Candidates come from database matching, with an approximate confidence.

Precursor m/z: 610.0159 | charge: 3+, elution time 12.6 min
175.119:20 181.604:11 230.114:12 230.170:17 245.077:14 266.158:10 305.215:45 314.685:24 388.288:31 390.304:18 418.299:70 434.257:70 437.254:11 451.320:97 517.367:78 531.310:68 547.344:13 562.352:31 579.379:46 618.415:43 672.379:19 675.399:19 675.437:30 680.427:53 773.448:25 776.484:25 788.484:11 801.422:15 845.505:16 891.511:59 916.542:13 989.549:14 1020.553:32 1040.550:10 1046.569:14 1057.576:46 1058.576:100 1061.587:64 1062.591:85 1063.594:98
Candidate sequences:
1. (tmtpro)-IVTGTDEQTQK(tmtpro) (prob. 99%)
Modified residues: a TMTpro tag on the N-terminus and a TMTpro tag on K11; Calculated monoisotopic mass: 1827.0235 Da; Error: +1.3 ppm; Explained intensity: 42%; Bonds covered: 10 of 10; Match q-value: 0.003; Organism: Mus musculus; Precursor neutral mass: 1827.026 Da; Order not shown by the fragments: none
Identified fragments:
| m/z | ion |
|---|---|
| 451.320 | y1+ |
| 579.379 | y2+ |
| 680.427 | y3+ |
| 418.299 | b1+ |
| 517.367 | b2+ |
| 618.415 | b3+ |
| 675.437 | b4+ |
| 776.484 | b5+ |
| 891.511 | b6+ |
| 1020.553 | b7+ |
| 562.352 | y2-NH3+ |
| 390.304 | a1+ |
| 305.215 | intact tag |

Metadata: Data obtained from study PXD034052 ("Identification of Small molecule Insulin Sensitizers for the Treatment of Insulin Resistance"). Material from Mus musculus was analysed. Conditions of this sample: multiplex: pooled TMTpro-16plex channels of mixed experimental conditions. Enzyme: trypsin. Run on Orbitrap Eclipse, fragmented with HCD.